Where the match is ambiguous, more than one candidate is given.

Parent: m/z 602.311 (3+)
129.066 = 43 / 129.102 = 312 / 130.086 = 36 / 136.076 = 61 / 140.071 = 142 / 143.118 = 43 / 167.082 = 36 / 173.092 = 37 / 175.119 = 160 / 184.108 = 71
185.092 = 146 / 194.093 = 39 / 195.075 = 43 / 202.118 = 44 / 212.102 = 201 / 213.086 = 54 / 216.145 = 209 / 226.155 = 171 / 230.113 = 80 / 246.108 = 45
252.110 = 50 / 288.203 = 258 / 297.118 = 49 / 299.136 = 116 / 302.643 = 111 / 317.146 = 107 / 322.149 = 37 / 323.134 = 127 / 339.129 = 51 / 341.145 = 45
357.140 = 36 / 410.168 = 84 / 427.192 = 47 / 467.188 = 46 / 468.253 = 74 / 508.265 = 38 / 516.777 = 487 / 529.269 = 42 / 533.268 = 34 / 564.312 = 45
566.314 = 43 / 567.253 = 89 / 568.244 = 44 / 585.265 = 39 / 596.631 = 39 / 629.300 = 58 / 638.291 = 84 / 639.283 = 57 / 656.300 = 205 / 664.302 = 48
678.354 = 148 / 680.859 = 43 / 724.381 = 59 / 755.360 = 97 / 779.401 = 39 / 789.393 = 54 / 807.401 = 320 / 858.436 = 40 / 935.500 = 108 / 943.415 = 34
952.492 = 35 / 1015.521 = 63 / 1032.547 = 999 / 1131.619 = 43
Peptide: QTQSGTAVPKENFEIR
Assignment confidence: high, 99%
Chemical formula: C77H125N23O27 | Theoretical neutral mass: 1803.9115 Da | Intensity explained: 65% | Cleavages seen: 11 of 15 | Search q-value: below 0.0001 | From protein: Galectin carbohydrate recognition domain (EmuJ_000226500, A0A087W1R9) | Precursor neutral mass: 1803.911 Da
Peak identities:
m/z 173.092: internal-TA
m/z 175.119: y1
m/z 202.118: a2
m/z 212.102: b2-H2O
m/z 213.086: b2-NH3
m/z 226.155: internal-PK
m/z 230.113: b2
m/z 246.108: internal-SGT
m/z 288.203: y2
m/z 299.136: internal-TQS-H2O
m/z 317.146: internal-TQS
m/z 341.145: b3-NH3
m/z 427.192: b4-H2O
m/z 468.253: y7 2+
m/z 508.265: y8-NH3 2+
m/z 516.777: y8 2+
m/z 564.312: y4
m/z 566.314: y9 2+
m/z 585.265: b6-H2O
m/z 596.631: p-NH3 3+
m/z 656.300: b7-H2O
m/z 678.354: y5
m/z 680.859: y12 2+
m/z 724.381: y13 2+
m/z 755.360: b8-H2O
m/z 779.401: y14-H2O 2+
m/z 789.393: y6-H2O
m/z 807.401: y6
m/z 935.500: y7
m/z 1015.521: y8-NH3
m/z 1032.547: y8
m/z 1131.619: y9

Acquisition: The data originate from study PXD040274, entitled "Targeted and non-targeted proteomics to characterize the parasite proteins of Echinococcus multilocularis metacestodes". Organism: Echinococcus multilocularis. Recorded for this sample: material: metacestode vesicle tissue; method: nanoLC C18, Q Exactive, data-dependent label-free. Digestion was done with trypsin. The data were collected using HCD fragmentation.